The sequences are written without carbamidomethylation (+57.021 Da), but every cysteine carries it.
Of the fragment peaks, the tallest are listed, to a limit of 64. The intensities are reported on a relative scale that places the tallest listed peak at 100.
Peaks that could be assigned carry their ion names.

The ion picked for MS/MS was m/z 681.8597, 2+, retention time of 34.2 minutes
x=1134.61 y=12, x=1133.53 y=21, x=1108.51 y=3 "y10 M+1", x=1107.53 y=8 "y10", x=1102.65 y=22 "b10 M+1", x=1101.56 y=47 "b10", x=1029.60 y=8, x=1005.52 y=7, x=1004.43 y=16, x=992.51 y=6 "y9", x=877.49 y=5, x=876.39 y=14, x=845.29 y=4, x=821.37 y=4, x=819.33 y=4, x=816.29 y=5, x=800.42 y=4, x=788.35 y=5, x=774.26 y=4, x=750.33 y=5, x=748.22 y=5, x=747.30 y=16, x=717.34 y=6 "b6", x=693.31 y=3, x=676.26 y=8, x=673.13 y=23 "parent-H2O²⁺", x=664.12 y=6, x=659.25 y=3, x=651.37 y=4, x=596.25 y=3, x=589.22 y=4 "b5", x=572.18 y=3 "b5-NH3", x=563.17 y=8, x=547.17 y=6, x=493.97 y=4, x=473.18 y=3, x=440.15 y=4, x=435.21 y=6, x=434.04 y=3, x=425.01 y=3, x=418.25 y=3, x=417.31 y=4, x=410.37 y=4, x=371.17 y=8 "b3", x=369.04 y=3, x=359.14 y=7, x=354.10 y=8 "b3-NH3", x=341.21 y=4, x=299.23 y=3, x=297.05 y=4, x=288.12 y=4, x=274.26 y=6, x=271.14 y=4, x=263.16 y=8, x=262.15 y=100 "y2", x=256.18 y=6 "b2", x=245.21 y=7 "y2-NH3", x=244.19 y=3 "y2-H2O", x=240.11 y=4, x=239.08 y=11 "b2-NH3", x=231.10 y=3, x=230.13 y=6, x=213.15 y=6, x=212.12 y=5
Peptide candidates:
* VRDFAQVLGDSR	99%
Precursor error: -0.2 ppm
Share of listed intensity explained: 49%
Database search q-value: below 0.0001
Protein: Holliday junction branch migration complex subunit RuvB (ruvB, O32055)
Position in protein: 228-239
Taxon: Bacillus subtilis
Order not shown by the fragments: V1-R2, F4-A5, V7-D10, S11-R12

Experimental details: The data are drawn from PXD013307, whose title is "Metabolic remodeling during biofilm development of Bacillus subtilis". The biological material was derived from Bacillus subtilis subsp. subtilis NCIB 3610 = ATCC 6051 = DSM 10. Recorded for this sample: strain: NCIB 3610; material: pellicle biofilm cells; time: 32 h. Digestion of the proteins employed trypsin. Ions fragmented via HCD. Fragment m/z values are accurate only to about 0.5.